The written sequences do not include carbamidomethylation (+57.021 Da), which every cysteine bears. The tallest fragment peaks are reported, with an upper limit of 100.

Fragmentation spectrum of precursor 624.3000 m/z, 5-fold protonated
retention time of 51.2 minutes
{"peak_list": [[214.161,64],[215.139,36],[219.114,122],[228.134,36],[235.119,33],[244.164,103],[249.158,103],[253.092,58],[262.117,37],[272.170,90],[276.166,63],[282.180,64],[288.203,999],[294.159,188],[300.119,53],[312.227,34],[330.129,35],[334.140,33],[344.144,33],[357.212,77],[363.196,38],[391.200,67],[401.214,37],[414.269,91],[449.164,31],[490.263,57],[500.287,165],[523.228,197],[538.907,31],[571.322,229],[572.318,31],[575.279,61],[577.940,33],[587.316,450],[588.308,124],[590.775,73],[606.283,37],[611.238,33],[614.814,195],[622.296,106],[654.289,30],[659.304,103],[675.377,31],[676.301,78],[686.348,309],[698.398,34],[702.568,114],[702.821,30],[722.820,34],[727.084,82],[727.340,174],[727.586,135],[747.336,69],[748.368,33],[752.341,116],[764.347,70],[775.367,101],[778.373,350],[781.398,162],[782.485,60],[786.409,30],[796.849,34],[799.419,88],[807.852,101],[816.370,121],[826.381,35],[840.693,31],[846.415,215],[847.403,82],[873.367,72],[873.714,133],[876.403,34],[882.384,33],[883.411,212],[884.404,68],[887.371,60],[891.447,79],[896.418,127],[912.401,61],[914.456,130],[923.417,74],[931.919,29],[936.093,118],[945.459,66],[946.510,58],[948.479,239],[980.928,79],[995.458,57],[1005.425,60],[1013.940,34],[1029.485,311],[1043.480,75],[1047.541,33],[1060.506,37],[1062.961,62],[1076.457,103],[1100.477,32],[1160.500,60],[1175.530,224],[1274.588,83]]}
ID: IVVAADRFDAVDDVQADHHFN[Deamidated]GHPSDIR (very high)
Elemental formula: C135H201N41O45; Monoisotopic mass: 3116.4700 Da; Precursor mass error: -2.1 ppm; Matched intensity: 35%; Bond coverage: 14 of 27; Source protein: Uncharacterized protein (MXAN_1626, Q1DBU5); Location: 141-168; Species: Myxococcus xanthus; Measured neutral mass: 3116.464 Da
Labelled peaks: 288.203: y(2); 294.159: y(5)²⁺; 300.119: PSD internal; 312.227: b(3); 330.129: VDD internal; 334.140: FDA internal; 391.200: y(7)²⁺; 490.263: y(4); 587.316: y(5); 590.775: y(10)²⁺; 654.289: y(17)³⁺; 659.304: y(11)²⁺; 752.341: y(13)²⁺; 781.398: y(7); 807.852: y(14)-NH3²⁺; 816.370: y(14)²⁺; 896.418: y(8); 912.401: y(24)³⁺; 923.417: y(16)²⁺; 936.093: y(25)³⁺; 980.928: y(17)²⁺; 1029.485: b(19)-NH3²⁺; 1043.480: y(9)

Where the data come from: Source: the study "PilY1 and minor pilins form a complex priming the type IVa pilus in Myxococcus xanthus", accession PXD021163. Species of origin: Myxococcus xanthus DK 1622. Experimental condition: strain: DK1622 derivative. The digestion used trypsin. The instrument was Q Exactive.